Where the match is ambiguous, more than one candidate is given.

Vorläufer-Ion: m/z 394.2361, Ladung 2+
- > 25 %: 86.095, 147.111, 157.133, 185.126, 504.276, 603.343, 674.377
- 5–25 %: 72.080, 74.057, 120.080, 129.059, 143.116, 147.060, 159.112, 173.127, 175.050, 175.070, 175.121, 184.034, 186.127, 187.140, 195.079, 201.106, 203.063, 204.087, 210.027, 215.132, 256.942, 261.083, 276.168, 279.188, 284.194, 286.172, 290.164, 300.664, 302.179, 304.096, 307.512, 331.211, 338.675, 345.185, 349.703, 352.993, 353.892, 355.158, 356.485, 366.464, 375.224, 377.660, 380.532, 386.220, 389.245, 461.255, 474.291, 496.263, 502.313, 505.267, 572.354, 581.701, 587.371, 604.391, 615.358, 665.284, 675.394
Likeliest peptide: LAVDLTR - 99%
Elemental formula: C34H62N10O11; Precursor error: -2.9 ppm; Explained intensity: 42%; Backbone bonds with an ion: 6 of 6; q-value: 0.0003; Taxon: Haloferax mediterranei; Precursor neutral mass: 786.458 Da
Interpreted peaks: y5 (603.343); imm. L/I (86.095); b2 (185.126); y4 (504.276); a2 (157.133); y6 (674.377); imm. V (72.080); y1 (175.121); y2 (276.168); y5^2 (302.179); y3 (389.245); b3 (284.194)

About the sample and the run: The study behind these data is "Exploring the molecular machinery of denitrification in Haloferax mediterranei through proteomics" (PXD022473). This one is from Haloferax mediterranei ATCC 33500. Sample details: strain: R-4 (ATCC 33500); material: membrane fraction (detergent micelles); genotype: wild type; treatment: anaerobic with 50 mM nitrate (denitrifying); time: 6 days anaerobic incubation; medium: 20% salt water with 0.5% yeast extract; extract: Triton X-100 solubilised membrane proteins; method: reversed-phase peptide LC, positive ESI QTOF, Auto MS/MS. The peptides come from proteins digested with trypsin. Fragmentation technique: CID.